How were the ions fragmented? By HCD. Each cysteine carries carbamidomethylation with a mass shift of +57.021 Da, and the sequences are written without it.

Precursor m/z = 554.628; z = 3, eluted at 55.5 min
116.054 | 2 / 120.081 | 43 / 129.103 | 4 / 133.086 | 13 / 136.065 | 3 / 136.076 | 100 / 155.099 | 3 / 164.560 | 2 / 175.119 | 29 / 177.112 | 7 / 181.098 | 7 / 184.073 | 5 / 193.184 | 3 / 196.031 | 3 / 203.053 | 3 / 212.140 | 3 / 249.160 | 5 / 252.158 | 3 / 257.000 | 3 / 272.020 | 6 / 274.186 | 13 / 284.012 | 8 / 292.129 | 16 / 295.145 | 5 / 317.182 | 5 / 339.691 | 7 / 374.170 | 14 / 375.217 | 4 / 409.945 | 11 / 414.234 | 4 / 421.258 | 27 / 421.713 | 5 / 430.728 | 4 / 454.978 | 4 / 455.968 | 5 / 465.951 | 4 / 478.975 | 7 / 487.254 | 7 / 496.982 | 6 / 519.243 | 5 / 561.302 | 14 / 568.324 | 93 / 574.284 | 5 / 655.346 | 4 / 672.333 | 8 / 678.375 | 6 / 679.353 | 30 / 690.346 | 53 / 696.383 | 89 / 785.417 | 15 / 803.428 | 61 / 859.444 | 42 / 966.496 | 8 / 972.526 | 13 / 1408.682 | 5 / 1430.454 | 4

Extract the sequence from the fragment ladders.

From precursor m/z 554.628 and charge 3+, the neutral mass comes to 1660.862 Da.

y ladder, read from the C-terminal end, beginning with water plus a proton (19.018):
y1 175.119: +156.101 = R
y2 274.186: +99.067 = V
y3 421.258: +147.072 = F
y4 568.324: +147.066 = F
y5 696.383: +128.059 = Q
y6 859.444: +163.061 = Y
y7 972.526: +113.082 = L/I
Step from the last y ion to MH+: 689.34 = an unassigned stretch

b ions: N-terminus first, starting mass one proton (1.007):
b? 317.182: +316.175 = an unassigned stretch
b? 414.234: +97.052 = P
b? 561.302: +147.068 = F
b? 690.346: +129.044 = E
b? 803.428: +113.082 = L/I
b? 966.496: +163.068 = Y

What the steps support is <gap 316.175>PFELYQFFVR; they leave the rest open. L = Leu or Ile.

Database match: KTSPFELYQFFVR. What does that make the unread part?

316.175 Da is KTS, whose residues add up to 316.175.
Whole peptide: calculated 1660.861 Da, measured 1660.862.

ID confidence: 99%
Explained peaks: 175.119 (y1); 274.186 (y2); 421.258 (y3); 568.324 (y4); 696.383 (y5); 859.444 (y6); 972.526 (y7); 317.182 (b3); 414.234 (b4); 561.302 (b5); 690.346 (b6); 803.428 (b7); 966.496 (b8); 679.353 (y5-NH3); 421.713 (y6-NH3 2+); 212.140 (b2-H2O); 672.333 (b6-H2O); 785.417 (b7-H2O); 292.129 (internal-YQ); 295.145 (internal-FF); 374.170 (internal-PFE); 487.254 (internal-PFEL); 120.081 (imm. F); 136.076 (imm. Y)